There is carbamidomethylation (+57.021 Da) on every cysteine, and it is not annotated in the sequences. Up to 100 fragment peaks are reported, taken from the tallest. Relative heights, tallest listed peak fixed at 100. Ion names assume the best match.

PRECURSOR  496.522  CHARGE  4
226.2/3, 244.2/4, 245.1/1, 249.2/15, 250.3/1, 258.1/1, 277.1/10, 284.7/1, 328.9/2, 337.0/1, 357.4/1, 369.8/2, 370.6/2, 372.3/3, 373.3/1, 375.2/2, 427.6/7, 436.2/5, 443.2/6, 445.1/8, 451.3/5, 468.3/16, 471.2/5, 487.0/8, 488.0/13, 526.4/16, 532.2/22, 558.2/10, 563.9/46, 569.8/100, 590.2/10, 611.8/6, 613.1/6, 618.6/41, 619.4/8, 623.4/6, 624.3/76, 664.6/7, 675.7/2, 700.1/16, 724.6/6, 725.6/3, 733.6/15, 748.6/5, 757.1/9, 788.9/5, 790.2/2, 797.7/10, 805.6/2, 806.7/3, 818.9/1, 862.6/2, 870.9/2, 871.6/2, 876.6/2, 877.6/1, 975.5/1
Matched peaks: 226.2 [y2-H2O] | 244.2 [y2] | 249.2 [a2] | 277.1 [b2] | 436.2 [y8(2+)] | 445.1 [y12-H2O(3+)] | 471.2 [y4] | 532.2 [y14(3+) or b14-H2O(3+)] | 563.9 [y15-H2O(3+)] | 569.8 [y15(3+)] | 624.3 [y16(3+)] | 664.6 [b11(2+)] | 675.7 [y12(2+)] | 700.1 [b12(2+)] | 733.6 [y13(2+)] | 757.1 [b13(2+)] | 797.7 [y14(2+) or b14-H2O(2+)] | 806.7 [b14(2+)] | 871.6 [y8] | 975.5 [b8]
Possible identities:
#1 IYIKDENVHTNANVKPK [99%]
Modified residues: none
Chemical formula: C88H143N25O27
Calculated mass: 1982.0585 Da
Intensity explained: 63%
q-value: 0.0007
Protein: Pyruvate carboxylase (pycA, A0A0H3JRU9)
Position in protein: 1055-1071

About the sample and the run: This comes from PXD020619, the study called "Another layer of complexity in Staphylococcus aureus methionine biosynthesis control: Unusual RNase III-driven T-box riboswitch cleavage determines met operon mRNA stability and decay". The specimen is from Staphylococcus aureus subsp. aureus str. Newman. Recorded for this sample: strain: Newman; material: cells; medium: chemically defined medium without methionine; treatment: methionine addition after methionine deprivation; dose: 10 mM methionine. Protease used: trypsin. Expect fragment mass errors of up to 0.5 m/z.